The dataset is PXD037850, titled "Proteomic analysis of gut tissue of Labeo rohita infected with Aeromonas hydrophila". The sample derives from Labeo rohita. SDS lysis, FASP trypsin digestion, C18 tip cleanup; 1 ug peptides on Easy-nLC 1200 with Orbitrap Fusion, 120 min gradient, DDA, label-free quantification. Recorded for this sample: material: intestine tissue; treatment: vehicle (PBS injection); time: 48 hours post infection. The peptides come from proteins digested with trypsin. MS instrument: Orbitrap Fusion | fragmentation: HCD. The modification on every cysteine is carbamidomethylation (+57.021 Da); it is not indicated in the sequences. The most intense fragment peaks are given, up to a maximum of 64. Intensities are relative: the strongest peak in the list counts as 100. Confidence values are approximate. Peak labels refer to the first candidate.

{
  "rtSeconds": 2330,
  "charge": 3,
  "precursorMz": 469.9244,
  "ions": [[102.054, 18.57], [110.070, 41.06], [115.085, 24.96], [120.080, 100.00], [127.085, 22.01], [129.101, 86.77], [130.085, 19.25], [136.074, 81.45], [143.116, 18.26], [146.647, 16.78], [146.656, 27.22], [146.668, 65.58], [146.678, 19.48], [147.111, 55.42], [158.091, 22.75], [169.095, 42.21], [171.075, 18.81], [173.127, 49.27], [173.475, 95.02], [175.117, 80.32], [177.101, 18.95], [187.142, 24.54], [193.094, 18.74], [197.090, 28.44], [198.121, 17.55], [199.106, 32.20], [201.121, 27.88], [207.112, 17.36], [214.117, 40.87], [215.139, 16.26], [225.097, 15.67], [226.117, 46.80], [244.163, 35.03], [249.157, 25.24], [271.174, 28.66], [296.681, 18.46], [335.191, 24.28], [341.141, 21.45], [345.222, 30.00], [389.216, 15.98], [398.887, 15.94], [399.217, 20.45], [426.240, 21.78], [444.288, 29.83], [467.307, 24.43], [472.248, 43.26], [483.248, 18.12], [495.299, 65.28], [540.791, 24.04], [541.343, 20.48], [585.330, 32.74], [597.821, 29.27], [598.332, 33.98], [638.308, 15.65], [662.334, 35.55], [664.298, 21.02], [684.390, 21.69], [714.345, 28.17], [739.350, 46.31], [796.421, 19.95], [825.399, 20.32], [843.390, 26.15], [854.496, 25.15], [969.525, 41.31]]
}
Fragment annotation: [(147.111, "y1 +K"), (335.191, "y3 +ST"), (472.248, "y4 +H"), (585.330, "y5 +L"), (684.390, "y6 +V"), (854.496, "y8 +GI"), (969.525, "y9 +D"), (597.821, "y11 2+ +PQ"), (214.117, "b2 +VN"), (129.101, "y1-H2O"), (130.085, "y1-NH3"), (197.090, "b2-NH3"), (341.141, "internal-PQD"), (110.070, "Imm-H")]
Peptide call: VNPQDGIVLHSTK
Reliability: 0.99
Modifications: none; Chemical formula: C61H102N18O20; Backbone bonds with an ion: 8 of 12; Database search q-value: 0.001; Taxon: Labeo rohita; Observed mass: 1406.751 Da; Order taken from the database: V1-N2, P3-Q4, G6-I7, S11-T12